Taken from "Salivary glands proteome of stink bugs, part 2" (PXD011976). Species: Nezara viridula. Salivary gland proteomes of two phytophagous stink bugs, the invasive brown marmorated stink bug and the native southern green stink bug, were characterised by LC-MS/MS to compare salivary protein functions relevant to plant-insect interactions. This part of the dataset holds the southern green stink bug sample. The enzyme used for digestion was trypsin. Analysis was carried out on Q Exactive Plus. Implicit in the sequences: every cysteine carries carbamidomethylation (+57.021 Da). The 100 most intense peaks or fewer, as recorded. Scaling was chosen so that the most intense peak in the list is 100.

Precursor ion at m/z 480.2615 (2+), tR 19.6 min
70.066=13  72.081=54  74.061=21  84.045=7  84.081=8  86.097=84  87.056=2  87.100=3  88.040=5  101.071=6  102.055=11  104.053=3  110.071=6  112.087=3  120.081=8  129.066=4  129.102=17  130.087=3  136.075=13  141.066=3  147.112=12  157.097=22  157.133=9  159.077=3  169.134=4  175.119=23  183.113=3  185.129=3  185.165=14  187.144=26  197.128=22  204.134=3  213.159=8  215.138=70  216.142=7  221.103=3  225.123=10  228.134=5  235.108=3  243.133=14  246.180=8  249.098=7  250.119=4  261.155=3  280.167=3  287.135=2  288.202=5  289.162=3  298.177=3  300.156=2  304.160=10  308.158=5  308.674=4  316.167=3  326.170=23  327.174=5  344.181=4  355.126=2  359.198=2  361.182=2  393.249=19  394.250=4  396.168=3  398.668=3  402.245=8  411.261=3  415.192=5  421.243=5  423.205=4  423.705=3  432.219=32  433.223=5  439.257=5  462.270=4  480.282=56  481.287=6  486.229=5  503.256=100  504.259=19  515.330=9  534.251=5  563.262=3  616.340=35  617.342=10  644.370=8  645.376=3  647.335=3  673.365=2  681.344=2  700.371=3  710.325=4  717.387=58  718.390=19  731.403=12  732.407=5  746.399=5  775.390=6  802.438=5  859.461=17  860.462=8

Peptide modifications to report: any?
No.

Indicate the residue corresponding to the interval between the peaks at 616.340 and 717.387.
Observed 101.047, residue mass 101.048, matched to threonine (T).

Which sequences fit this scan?
  ELTLAQER [0.99]

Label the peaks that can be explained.
74.061 imm. T, 84.045 imm. E-18, 86.097 imm. L/I, 87.100 imm. L/I isotope, 101.071 imm. Q, 102.055 a1, 112.087 imm. R-17, 157.133 internal-LA-28, 175.119 y1, 185.129 internal-LA, 215.138 a2, 216.142 a2 isotope, 225.123 b2-18, 243.133 b2, 287.135 y2-17, 304.160 y2, 308.674 y5^2+, 326.170 b3-18, 327.174 b3-18 isotope, 344.181 b3, 359.198 y6^2+, 415.192 y3-17, 432.219 y3, 433.223 y3 isotope, 439.257 b4-18, 486.229 y4-17, 503.256 y4, 504.259 y4 isotope, 616.340 y5, 617.342 y5 isotope, 717.387 y6, 718.390 y6 isotope